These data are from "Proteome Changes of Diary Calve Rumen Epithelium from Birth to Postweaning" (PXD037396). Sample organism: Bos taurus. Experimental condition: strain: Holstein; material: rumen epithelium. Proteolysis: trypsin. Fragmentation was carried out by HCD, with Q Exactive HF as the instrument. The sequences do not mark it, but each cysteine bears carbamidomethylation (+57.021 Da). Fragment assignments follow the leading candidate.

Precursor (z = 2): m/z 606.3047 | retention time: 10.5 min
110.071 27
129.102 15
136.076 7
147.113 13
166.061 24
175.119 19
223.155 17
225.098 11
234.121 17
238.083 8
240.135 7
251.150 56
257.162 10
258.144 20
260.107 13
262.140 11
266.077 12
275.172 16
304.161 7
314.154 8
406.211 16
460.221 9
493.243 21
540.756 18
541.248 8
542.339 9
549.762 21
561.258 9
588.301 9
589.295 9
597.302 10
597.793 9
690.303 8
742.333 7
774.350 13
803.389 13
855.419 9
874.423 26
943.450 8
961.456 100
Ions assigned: 175.12 [y1+ +R], 304.16 [y2+ +E], 561.26 [y4+ +QE], 690.30 [y5+ +E], 803.39 [y6+ +L], 874.42 [y7+ +A], 961.46 [y8+ +S], 549.76 [y9++ +H], 251.15 [b2+ +LH], 943.45 [y8-H2O+], 540.76 [y9-H2O++], 541.25 [y9-NH3++], 223.16 [a2+], 597.30 [parent-H2O++], 597.79 [parent-NH3++], 225.10 [internal-HS], 110.07 [H immonium]
Candidates:
- LHSALEQEER: 99%
PTMs: none; Elemental formula: C50H82N16O19; Calculated mass: 1210.5942 Da; Precursor mass error: +0.5 ppm; Cleavages seen: 8 of 9; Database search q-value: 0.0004; Neutral mass: 1210.595 Da; Order not fixed by the main ion series: Q7-E8